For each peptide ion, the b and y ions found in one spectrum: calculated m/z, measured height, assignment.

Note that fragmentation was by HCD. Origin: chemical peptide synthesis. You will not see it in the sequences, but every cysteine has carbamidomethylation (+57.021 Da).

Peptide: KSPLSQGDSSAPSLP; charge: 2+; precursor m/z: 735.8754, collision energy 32
116.0706 | 100% = y1
216.1343 | 6% = b2
229.1547 | 18% = y2
316.1867 | 4% = y3
413.2395 | 19% = y4
426.2711 | 5% = b4
494.2407 | 4% = b10^2
513.3031 | 3% = b5
529.7593 | 3% = b11^2
641.3617 | 5% = b6
813.4101 | 7% = b8
900.4421 | 5% = b9
987.4742 | 11% = b10
1058.5112 | 46% = b11
1242.5961 | 9% = b13
1355.6802 | 6% = b14

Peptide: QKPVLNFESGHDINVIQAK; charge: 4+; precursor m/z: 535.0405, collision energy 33
147.1128 | 40% = y1
218.1499 | 39% = y2
346.2085 | 39% = y3
453.2820 | 11% = b4
459.2926 | 57% = y4
519.2905 | 43% = y9^2
547.8013 | 13% = y10^2
558.3610 | 23% = y5
591.3173 | 100% = y11^2
627.6670 | 9% = y17^3
655.8386 | 60% = y12^2
672.4039 | 41% = y6
729.3728 | 76% = y13^2
785.4880 | 23% = y7
842.9363 | 10% = y15^2
900.5149 | 29% = y8
940.9969 | 7% = y17^2
1037.5739 | 9% = y9
1094.5953 | 6% = y10
1181.6273 | 9% = y11

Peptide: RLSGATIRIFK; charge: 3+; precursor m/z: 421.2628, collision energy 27
147.1128 | 37% = y1
270.1924 | 2% = b2
293.6690 | 2% = b6^2
294.1812 | 7% = y2
338.7289 | 3% = y5^2
357.2245 | 4% = b3
389.2527 | 9% = y6^2
407.2653 | 4% = y3
414.2459 | 26% = b4
424.7713 | 2% = y7^2
428.2616 | 54% = b8^2
484.8036 | 40% = b9^2
485.2831 | 33% = b5
496.7980 | 2% = y9^2
553.3400 | 2% = y10^2
558.3378 | 100% = b10^2
563.3664 | 8% = y4
586.3307 | 11% = b6
676.4504 | 8% = y5
699.4148 | 1% = b7
777.4981 | 6% = y6
992.5887 | 2% = y9

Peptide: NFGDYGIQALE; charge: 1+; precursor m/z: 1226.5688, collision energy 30
148.0604 | 20% = y1
261.1445 | 24% = y2
262.1186 | 58% = b2
434.1670 | 100% = b4
460.2402 | 35% = y4
597.2303 | 26% = b5
654.2518 | 96% = b6
767.3359 | 73% = b7
895.3945 | 27% = b8
966.4316 | 51% = b9

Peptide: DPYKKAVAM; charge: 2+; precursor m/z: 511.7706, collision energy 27
150.0583 | 9% = y1
213.0870 | 4% = b2
221.0954 | 12% = y2
376.1503 | 2% = b3
401.7265 | 2% = b7^2
405.7307 | 6% = y7^2
437.2451 | 11% = b8^2
454.2571 | 100% = y8^2
504.2453 | 1% = b4
519.2960 | 4% = y5
647.3909 | 7% = y6
703.3774 | 2% = b6
802.4457 | 6% = b7
810.4542 | 6% = y7
873.4828 | 3% = b8

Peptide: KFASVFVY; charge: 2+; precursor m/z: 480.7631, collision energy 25
182.0812 | 100% = y1
281.1496 | 21% = y2
340.6920 | 6% = b6^2
347.2078 | 2% = b3
390.2262 | 3% = b7^2
428.2180 | 2% = y3
434.2398 | 1% = b4
533.3082 | 15% = b5
680.3766 | 75% = b6
779.4450 | 86% = b7

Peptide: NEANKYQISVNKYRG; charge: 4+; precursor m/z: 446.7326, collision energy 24
244.0928 | 13% = b2
312.8469 | 2% = y8^3
315.1299 | 2% = b3
319.1745 | 3% = y5^2
368.7086 | 2% = y6^2
395.2037 | 6% = y3
409.8875 | 2% = y10^3
412.2247 | 23% = y7^2
452.5858 | 8% = y11^3
468.7667 | 25% = y8^2
490.6002 | 32% = y12^3
514.2792 | 100% = y13^3
523.2987 | 4% = y4
532.7960 | 8% = y9^2
557.2934 | 20% = y14^3
570.2971 | 1% = b14^3
614.3276 | 15% = y10^2
637.3416 | 6% = y5
678.3751 | 6% = y11^2
735.3966 | 1% = y12^2
736.4100 | 2% = y6
823.4421 | 3% = y7

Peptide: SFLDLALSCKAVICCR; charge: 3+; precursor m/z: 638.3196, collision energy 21
175.1190 | 1% = y1
235.1077 | 23% = b2
304.6358 | 3% = y4^2
348.1918 | 8% = b3
463.2187 | 5% = b4
495.1802 | 7% = y3
533.7513 | 2% = y8^2
568.2944 | 2% = b10^2
576.3028 | 2% = b5
577.2674 | 17% = y9^2
603.8130 | 8% = b11^2
608.2643 | 11% = y4
633.8094 | 18% = y10^2
647.3399 | 5% = b6
653.3472 | 2% = b12^2
669.3279 | 31% = y11^2
707.3327 | 5% = y5
725.8700 | 18% = y12^2
760.4240 | 5% = b7
778.3698 | 2% = y6
783.3835 | 58% = y13^2
839.9255 | 100% = y14^2

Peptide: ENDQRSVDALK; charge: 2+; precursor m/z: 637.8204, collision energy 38
147.1128 | 100% = y1
244.0928 | 5% = b2
260.1969 | 32% = y2
331.2340 | 31% = y3
359.1198 | 2% = b3
446.2609 | 8% = y4
458.7642 | 23% = y8^2
472.7070 | 8% = b8^2
508.2256 | 2% = b9^2
516.2776 | 1% = y9^2
545.3293 | 1% = y5
573.2991 | 5% = y10^2
632.3614 | 4% = y6
643.2794 | 6% = b5
730.3115 | 5% = b6
788.4625 | 3% = y7
829.3799 | 6% = b7
916.5211 | 3% = y8
944.4068 | 100% = b8
1015.4439 | 54% = b9
1031.5480 | 3% = y9
1128.5280 | 16% = b10

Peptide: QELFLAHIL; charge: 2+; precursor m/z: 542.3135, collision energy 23
132.1019 | 5% = y1
245.1860 | 12% = y2
258.1085 | 30% = b2
357.2209 | 12% = y6^2
371.1925 | 16% = b3
382.2449 | 21% = y3
413.7629 | 15% = y7^2
420.2242 | 16% = b7^2
453.2820 | 65% = y4
476.7662 | 20% = b8^2
518.2609 | 4% = b4
566.3661 | 100% = y5
631.3450 | 2% = b5
702.3821 | 3% = b6
713.4344 | 68% = y6
826.5186 | 47% = y7
839.4410 | 9% = b7
955.5612 | 6% = y8

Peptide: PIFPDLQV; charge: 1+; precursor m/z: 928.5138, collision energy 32
211.1441 | 51% = b2
246.1448 | 15% = y2
358.2125 | 35% = b3
359.2289 | 11% = y3
570.2922 | 26% = b5
571.3086 | 100% = y5
683.3763 | 17% = b6
718.3770 | 49% = y6
811.4349 | 12% = b7

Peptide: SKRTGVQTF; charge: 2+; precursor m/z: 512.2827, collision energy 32
166.0863 | 45% = y1
216.1343 | 3% = b2
267.1339 | 66% = y2
315.1901 | 6% = b6^2
372.2354 | 7% = b3
379.2194 | 19% = b7^2
395.1925 | 5% = y3
429.7432 | 28% = b8^2
473.2831 | 4% = b4
494.2609 | 2% = y4
530.3045 | 5% = b5
629.3729 | 46% = b6
757.4315 | 100% = b7
808.4312 | 12% = y7
858.4792 | 11% = b8

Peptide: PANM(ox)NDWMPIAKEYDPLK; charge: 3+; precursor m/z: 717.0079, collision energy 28
147.1128 | 27% = y1
169.0972 | 12% = b2
260.1969 | 9% = y2
283.1401 | 9% = b3
357.2496 | 100% = y3
430.1755 | 6% = b4
446.7424 | 6% = y7^2
482.2609 | 9% = y8^2
587.3293 | 70% = y10^2
635.3399 | 9% = y5
652.8496 | 9% = y11^2
659.2454 | 27% = b6
745.8892 | 6% = y12^2
757.8420 | 6% = b13^2
764.3825 | 15% = y6
803.4027 | 3% = y13^2
845.3246 | 27% = b7
860.4242 | 9% = y14^2
892.4775 | 21% = y7
896.8871 | 64% = b15^2
933.9419 | 6% = y15^2
963.5146 | 33% = y8
976.3652 | 33% = b8
990.9633 | 12% = y16^2
1026.4819 | 9% = y17^2
1076.5986 | 9% = y9
1173.6514 | 55% = y10
1257.5391 | 6% = b11

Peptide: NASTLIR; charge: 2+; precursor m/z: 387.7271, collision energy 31
175.1190 | 40% = y1
186.0873 | 22% = b2
273.1194 | 1% = b3
288.2030 | 30% = y2
401.2871 | 29% = y3
502.3347 | 40% = y4
589.3668 | 100% = y5
660.4039 | 21% = y6